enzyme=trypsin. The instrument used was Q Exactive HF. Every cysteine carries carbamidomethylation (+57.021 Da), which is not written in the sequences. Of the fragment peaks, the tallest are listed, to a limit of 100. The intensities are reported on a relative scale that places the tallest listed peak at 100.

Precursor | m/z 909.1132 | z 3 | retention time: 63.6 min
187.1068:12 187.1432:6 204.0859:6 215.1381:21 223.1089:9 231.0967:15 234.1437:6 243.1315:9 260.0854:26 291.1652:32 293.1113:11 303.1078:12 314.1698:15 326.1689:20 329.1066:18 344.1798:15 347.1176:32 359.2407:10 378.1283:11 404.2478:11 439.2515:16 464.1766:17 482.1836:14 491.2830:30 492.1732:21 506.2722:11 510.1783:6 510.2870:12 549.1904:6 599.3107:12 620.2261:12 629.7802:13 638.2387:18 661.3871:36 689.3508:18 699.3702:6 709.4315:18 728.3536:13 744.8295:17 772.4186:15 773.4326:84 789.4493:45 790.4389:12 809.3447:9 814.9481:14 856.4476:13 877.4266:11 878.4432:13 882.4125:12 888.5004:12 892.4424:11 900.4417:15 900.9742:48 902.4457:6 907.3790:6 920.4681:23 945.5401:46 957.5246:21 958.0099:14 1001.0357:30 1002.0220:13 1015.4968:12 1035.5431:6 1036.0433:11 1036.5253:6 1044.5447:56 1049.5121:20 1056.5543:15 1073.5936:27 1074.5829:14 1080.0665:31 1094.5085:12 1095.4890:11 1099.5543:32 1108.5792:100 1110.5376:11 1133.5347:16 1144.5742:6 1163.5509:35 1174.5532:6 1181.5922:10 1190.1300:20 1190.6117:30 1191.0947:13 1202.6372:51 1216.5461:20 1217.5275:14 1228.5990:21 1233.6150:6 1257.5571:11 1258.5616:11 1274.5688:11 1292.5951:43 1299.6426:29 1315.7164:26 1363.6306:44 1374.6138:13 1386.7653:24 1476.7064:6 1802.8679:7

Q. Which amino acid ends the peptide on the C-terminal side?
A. Lysine (K).

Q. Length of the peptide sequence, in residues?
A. Residue count: 28.

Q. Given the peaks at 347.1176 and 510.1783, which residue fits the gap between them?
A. The residue matching the gap of 163.0607 is tyrosine (Y), residue mass 163.0633.

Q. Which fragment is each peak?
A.
  215.1381 IE-28 internal
  234.1437 y2
  243.1315 IE internal
  260.0854 b3
  291.1652 y3
  314.1698 AIE internal
  329.1066 b4-18
  347.1176 b4
  404.2478 y4
  482.1836 a5
  491.2830 y5
  492.1732 b5-18
  510.1783 b5
  549.1904 b6-18
  620.2261 b7-18
  638.2387 b7
  661.3871 y7
  772.4186 y8-17
  789.4493 y8
  814.9481 y16^2
  888.5004 y9
  900.9742 y18^2
  907.3790 b10-18
  945.5401 y10
  957.5246 y19^2
  1001.0357 y20^2
  1035.5431 y21-18^2
  1036.0433 y21-17^2
  1044.5447 y21^2
  1056.5543 y11-17
  1073.5936 y11
  1080.0665 y22^2
  1099.5543 y23-18^2
  1108.5792 y23^2
  1181.5922 y24-17^2
  1190.1300 y24^2
  1202.6372 y12
  1233.6150 y25^2
  1315.7164 y13
  1386.7653 y14

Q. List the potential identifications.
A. SGDSYGASSIGDNKAIEQGVQGLSIGSK
Confidence: near certain

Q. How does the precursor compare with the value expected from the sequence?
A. With a calculated m/z of 909.1140, the error comes to -0.9 ppm.